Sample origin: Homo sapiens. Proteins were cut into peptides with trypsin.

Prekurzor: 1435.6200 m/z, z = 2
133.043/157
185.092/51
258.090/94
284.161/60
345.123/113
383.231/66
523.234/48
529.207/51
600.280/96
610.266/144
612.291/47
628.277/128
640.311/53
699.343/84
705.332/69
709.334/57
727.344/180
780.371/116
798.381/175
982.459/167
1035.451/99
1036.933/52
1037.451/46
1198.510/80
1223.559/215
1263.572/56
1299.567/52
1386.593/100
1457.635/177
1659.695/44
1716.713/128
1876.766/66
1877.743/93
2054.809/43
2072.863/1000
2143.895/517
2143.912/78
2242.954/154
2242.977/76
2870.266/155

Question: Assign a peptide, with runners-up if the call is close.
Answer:
1. SPC(+57.02)PSVVAPVC(+57.02)GSDASTYSNEC(+57.02)ELQR (99%)

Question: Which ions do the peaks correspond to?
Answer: 2072.86 is y18 | 2143.90 is y19 | 727.34 is b7 | 1457.64 is y12 | 798.38 is b8 | 133.04 is immonium C(cam) | 610.27 is b6-H2O | 1716.71 is y15 | 628.28 is b6 | 780.37 is b8-H2O | 345.12 is b3 | 1386.59 is y11 | 1035.45 is y8 | 600.28 is a6 | 258.09 is internal PC(+57.02) | 1198.51 is y9 | 2242.98 is y20 | 705.33 is y5 | 383.23 is internal PSVV | 1876.77 is y16 | 284.16 is internal PSV | 709.33 is b7-H2O | 1263.57 is y23++ | 640.31 is internal PC(+57.02)PSVV | 1036.93 is y18++ | 1299.57 is y10 | 529.21 is b5 | 185.09 is b2 | 1659.70 is y14

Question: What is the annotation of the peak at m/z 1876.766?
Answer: The signal at m/z 1876.766 corresponds to y16, namely the last 16 residues (CGSDASTYSNECELQR), charge 1+.

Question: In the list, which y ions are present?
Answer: y5, y8, y9, y10, y11, y12, y14, y15, y16, y18, y19, y20 and y23.

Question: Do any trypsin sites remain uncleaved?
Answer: No.